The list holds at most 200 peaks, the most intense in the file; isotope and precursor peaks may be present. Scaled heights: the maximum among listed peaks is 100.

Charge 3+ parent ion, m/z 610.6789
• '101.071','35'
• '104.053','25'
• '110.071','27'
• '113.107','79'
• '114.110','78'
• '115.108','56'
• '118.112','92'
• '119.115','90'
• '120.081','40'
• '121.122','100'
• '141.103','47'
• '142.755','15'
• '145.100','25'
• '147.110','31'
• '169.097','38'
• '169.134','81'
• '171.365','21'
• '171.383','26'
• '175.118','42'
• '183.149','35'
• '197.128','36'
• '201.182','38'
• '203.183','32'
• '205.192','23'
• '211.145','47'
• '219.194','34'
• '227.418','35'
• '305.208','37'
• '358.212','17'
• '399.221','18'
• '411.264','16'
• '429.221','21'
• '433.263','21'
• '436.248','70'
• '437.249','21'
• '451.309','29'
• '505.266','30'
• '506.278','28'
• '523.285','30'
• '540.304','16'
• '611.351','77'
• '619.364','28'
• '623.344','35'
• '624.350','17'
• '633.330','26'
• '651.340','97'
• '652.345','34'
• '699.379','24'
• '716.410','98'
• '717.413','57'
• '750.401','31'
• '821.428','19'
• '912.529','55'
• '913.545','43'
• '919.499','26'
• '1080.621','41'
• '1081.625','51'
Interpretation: [+304.2054]-MSQVPAPVPLMSLR
Reliability: 99%
Modified residues: an iTRAQ 8-plex tag on the N-terminus | Molecular formula: C74[13C]7H140N21[15N]O21S2 | Monoisotopic mass: 1829.0210 Da | Bonds covered: 9 of 13 | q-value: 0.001 | Order not fixed by the main ion series: P5-A6, P7-V8, M11-L13
Annotation:
mz,ion
101.071,immonium Q
104.053,immonium M
113.107,reporter
114.110,reporter
115.108,reporter
118.112,reporter
119.115,reporter
121.122,reporter
141.103,int PA-CO
169.097,int PA
169.134,int VP-CO
175.118,y1
183.149,int PL-CO
197.128,int VP
211.145,int PL
358.212,y3-NH3
436.248,b1
437.249,b1 M+1
505.266,b2-H2O
506.278,y4
523.285,b2
619.364,y5
623.344,a3
624.350,a3 M+1
633.330,b3-H2O
651.340,b3
652.345,b3 M+1
699.379,y6-NH3
716.410,y6
717.413,y6 M+1
750.401,b4
912.529,y8
1080.621,y10
1081.625,y10 M+1

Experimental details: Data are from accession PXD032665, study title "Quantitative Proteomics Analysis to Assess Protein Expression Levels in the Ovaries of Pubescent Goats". Sample organism: Capra hircus. Proteins were cut into peptides with trypsin. The peptides were measured on Q Exactive HF.